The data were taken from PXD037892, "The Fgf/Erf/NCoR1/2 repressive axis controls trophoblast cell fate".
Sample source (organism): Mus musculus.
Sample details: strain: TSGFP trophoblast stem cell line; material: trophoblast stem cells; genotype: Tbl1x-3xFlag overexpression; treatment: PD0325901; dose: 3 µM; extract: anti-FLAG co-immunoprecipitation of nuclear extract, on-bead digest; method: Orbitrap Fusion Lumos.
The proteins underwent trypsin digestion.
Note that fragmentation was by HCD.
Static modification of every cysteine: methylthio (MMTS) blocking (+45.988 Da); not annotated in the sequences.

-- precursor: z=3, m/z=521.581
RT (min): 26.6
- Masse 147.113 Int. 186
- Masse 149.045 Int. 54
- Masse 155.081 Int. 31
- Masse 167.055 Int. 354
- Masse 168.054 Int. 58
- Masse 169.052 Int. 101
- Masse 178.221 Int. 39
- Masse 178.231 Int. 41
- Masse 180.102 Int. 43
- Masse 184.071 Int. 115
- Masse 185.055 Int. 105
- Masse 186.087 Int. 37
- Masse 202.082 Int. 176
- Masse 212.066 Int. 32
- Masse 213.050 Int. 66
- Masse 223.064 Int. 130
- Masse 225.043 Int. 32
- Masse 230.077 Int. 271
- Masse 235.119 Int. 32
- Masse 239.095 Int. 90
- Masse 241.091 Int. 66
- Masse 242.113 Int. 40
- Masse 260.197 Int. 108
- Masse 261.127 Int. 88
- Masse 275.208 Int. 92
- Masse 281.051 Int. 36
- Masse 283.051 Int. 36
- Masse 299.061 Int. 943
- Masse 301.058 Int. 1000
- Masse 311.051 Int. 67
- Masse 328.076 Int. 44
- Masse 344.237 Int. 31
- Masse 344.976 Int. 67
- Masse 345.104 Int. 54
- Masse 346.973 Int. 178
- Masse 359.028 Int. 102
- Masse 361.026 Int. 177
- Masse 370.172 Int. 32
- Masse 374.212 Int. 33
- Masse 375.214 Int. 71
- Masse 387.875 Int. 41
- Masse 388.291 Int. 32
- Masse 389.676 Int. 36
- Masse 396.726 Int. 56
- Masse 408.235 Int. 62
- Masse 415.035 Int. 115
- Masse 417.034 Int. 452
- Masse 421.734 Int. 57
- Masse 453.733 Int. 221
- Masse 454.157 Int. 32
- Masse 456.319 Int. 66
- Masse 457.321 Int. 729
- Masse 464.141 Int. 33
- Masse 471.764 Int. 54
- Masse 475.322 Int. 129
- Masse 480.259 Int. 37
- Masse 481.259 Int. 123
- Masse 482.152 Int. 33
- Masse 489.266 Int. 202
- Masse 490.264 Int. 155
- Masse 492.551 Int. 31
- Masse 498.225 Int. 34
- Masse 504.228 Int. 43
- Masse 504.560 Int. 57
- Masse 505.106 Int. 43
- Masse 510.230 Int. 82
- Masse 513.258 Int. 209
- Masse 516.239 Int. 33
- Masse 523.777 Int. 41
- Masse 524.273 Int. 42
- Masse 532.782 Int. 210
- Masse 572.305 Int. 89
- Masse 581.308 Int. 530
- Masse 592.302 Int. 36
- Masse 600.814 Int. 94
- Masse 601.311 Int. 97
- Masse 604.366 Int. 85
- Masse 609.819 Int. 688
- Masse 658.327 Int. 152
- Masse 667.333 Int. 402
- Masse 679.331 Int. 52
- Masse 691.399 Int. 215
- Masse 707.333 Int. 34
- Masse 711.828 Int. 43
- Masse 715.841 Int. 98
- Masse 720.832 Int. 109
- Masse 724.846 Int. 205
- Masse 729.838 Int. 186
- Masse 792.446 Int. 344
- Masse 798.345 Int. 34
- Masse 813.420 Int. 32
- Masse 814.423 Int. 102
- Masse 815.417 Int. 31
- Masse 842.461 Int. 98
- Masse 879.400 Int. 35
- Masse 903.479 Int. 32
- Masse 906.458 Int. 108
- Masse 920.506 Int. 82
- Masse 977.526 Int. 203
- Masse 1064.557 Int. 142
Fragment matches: 147.113: y(1), 155.081: GP internal, 186.087: GQ internal, 202.082: a(2), 212.066: b(2)-H2O, 213.050: b(2)-NH3, 230.077: b(2), 242.113: GPS internal, 275.208: y(2), 328.076: b(3)-NH3, 345.104: b(3), 370.172: PSGQ internal, 388.291: y(3), 396.726: y(7)²⁺, 475.322: y(4), 480.259: y(9)-H2O²⁺, 482.152: b(5)-NH3, 489.266: y(9)²⁺, 523.777: y(10)-H2O²⁺, 524.273: y(10)-NH3²⁺, 532.782: y(10)²⁺, 572.305: y(11)-H2O²⁺, 581.308: y(11)²⁺, 600.814: y(12)-H2O²⁺, 601.311: y(12)-NH3²⁺, 604.366: y(5), 609.819: y(12)²⁺, 658.327: y(13)-H2O²⁺, 667.333: y(13)²⁺, 691.399: y(6), 715.841: y(14)-H2O²⁺, 724.846: y(14)²⁺, 792.446: y(7), 903.479: y(8)-NH3, 920.506: y(8), 977.526: y(9), 1064.557: y(10)
Proposed peptide: NDDGPSGQTSESLKK, confident
Modifications: none
Chemical formula: C62H103N19O28
Calculated mass: 1561.7220 Da
Matched intensity: 40%
Cleavages seen: 14 of 14
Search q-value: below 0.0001
Protein's organism: Mus musculus
Precursor neutral mass: 1561.721 Da
Residues whose order the peaks leave open: none